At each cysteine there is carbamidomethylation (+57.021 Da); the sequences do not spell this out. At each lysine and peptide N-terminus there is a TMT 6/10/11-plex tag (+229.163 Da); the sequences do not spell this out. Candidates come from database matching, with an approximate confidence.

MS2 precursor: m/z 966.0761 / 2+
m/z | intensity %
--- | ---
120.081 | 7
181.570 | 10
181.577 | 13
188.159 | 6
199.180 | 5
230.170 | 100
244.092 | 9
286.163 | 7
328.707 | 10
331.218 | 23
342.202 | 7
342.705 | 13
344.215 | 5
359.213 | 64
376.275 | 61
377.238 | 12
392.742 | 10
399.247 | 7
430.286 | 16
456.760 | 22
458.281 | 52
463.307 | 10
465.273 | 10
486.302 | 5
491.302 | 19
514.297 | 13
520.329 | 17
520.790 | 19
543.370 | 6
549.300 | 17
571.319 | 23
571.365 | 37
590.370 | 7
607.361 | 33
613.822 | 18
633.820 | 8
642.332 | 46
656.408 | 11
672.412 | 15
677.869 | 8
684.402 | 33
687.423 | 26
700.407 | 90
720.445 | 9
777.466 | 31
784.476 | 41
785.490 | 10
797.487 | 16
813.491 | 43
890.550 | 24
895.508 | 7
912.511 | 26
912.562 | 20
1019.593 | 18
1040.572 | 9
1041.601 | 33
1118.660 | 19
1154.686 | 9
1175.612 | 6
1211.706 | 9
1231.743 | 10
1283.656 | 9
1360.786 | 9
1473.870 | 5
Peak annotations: {"376.275": "y1+ +K", "463.307": "y2+ +S", "520.329": "y3+ +G", "607.361": "y4+ +S", "720.445": "y5+ +I", "777.466": "y6+ +G", "890.550": "y7+ +L", "1019.593": "y8+ +E", "1118.660": "y9+ +V", "1231.743": "y10+ +I", "1360.786": "y11+ +E", "1473.870": "y12+ +L", "359.213": "b1+ +E", "458.281": "b2+ +V", "571.365": "b3+ +L", "700.407": "b4+ +E", "813.491": "b5+ +I", "912.562": "b6+ +V", "1041.601": "b7+ +E", "1154.686": "b8+ +L", "1211.706": "b9+ +G", "331.218": "a1+", "430.286": "a2+", "543.370": "a3+", "672.412": "a4+", "342.202": "internal VLE", "230.170": "intact tag"}
ID: EVLEIVELGISGSK
Chance of being right: 0.99
Modifications: only the fixed ones; Calculated mass: 1930.1392 Da; Mass error: -0.8 ppm; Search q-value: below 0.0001; From protein: Ral GTPase-activating protein subunit beta (Ralgapb, Q8BQZ4); Precursor neutral mass: 1930.138 Da
Probable co-eluting peptide: FHGILDQGEGVLIIFDEPPVDK (3+, m/z 966.20): y2+ 491.302, b2+ 514.297, b3+ 571.319, y3+ 590.370, b4+ 684.402, y4+ 687.423, y5+ 784.476, b5+ 797.487, b6+ 912.511, b7+ 1040.572, y8+ 1175.612, b10+ 1283.656

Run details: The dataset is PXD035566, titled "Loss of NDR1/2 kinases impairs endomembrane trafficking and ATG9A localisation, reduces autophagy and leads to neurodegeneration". The sample was taken from Mus musculus. Sample details: strain: C57BL/6J background; material: hippocampus; time: postnatal day 20; extract: total proteome (phospho-enrichment flow-through), high-pH reversed-phase fraction; tmt mix: 5 control and 5 Ndr1/2 double knockout hippocampi; fraction: high-pH fraction 4. Protein digestion was performed with trypsin. Instrument used: Orbitrap Eclipse. Fragmentation used: HCD.